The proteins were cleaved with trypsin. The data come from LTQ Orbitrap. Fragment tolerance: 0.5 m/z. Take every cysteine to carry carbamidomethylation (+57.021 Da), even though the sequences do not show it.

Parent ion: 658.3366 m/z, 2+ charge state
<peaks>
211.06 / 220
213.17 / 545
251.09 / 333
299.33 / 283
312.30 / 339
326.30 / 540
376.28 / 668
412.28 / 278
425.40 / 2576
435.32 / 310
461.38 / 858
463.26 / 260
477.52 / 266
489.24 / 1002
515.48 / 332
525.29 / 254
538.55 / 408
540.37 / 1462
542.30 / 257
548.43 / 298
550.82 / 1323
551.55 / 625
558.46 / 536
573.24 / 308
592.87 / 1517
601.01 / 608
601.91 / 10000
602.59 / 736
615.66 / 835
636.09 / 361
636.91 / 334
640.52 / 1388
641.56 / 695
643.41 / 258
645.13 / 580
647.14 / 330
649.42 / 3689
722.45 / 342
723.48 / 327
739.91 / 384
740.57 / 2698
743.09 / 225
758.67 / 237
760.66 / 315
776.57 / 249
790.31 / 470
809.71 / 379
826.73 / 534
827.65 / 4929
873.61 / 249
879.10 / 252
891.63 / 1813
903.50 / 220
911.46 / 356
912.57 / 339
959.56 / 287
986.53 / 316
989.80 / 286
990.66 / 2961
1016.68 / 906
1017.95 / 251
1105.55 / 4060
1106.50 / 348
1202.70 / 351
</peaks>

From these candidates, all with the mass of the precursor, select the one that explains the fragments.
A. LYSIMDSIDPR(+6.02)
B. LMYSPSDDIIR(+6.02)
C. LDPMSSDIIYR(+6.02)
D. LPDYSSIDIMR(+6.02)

D. Match counts for b and y ions: 5 for A, 3 for B, 4 for C and 14 for D.

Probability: 99%
Fragment matches:
- y2, 312.30
- y3, 425.40
- y4, 540.37
- y6, 740.57
- y7, 827.65
- y8, 990.66
- y9, 1105.55
- y10, 1202.70
- y10++, 601.91
- b3, 326.30
- b4, 489.24
- b7, 776.57
- b8, 891.63
- y6-H2O, 722.45
- y10-H2O++, 592.87
- b5-H2O, 558.46
- b8-H2O, 873.61
- b9-H2O, 986.53
- a4, 461.38
- a5, 548.43
- prec-H2O++, 649.42
- y9 isotope, 1106.50